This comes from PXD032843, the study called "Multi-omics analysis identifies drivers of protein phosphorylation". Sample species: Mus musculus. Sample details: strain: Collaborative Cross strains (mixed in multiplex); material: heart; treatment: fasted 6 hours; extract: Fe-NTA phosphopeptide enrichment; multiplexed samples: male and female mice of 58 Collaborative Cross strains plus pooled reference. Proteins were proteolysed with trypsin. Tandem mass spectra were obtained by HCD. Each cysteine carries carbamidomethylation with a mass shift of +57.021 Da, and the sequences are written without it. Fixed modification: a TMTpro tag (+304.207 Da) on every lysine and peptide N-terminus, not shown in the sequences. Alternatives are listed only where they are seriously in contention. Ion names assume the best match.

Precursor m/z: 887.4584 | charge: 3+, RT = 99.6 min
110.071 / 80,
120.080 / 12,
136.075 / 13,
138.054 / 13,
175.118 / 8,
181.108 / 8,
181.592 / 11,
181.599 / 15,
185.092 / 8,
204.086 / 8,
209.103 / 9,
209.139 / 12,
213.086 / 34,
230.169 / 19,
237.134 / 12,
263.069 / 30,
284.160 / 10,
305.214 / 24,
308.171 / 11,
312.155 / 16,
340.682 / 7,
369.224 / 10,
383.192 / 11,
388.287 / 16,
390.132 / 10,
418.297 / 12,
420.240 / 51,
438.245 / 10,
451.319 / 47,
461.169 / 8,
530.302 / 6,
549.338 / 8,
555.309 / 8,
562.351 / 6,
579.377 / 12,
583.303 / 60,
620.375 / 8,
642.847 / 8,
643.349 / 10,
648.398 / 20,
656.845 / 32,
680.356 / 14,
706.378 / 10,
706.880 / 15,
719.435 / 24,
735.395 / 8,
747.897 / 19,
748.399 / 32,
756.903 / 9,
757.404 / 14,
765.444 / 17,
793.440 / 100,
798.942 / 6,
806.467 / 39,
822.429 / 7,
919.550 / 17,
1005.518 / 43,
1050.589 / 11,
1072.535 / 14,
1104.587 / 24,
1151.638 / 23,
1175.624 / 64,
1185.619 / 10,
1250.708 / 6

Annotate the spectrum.
y1 +K (451.319), y2 +Q (579.377), b1 +D (420.240), b2 +Y (583.303), b3 +P (680.356), b4 +L (793.440), b6 +PD (1005.518), b7 +V (1104.587), b8 +A (1175.624), b9++ +H (656.845), b10++ +V (706.378), b11++ +T (756.903), b12++ +M (822.429), y2-NH3 (562.351), y3-H3PO4 (648.398), y4-H3PO4 (719.435), y5-H3PO4 (806.467), y6-H3PO4 (919.550), y7-H3PO4 (1050.589), y8-H3PO4 (1151.638), y9-H3PO4 (1250.708), b11-H2O++ (747.897), a2 (555.309), a4 (765.444), int AH-CO (181.108), int PD-CO (185.092), int AH (209.103), int HV-CO (209.139), int PD (213.086), int HV (237.134), int VAH (308.171), int PDV (312.155), int PDVA (383.192), imm. H (110.071), imm. Y (136.075), cleaved tag (305.214), b10++ isotope (706.880), b11-H2O++ isotope (748.399), b11++ isotope (757.404)

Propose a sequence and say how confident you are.
DYPLPDVAHVTMLSAS[Phospho]QK
Confidence: very high, 98%

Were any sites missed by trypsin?
Zero missed sites.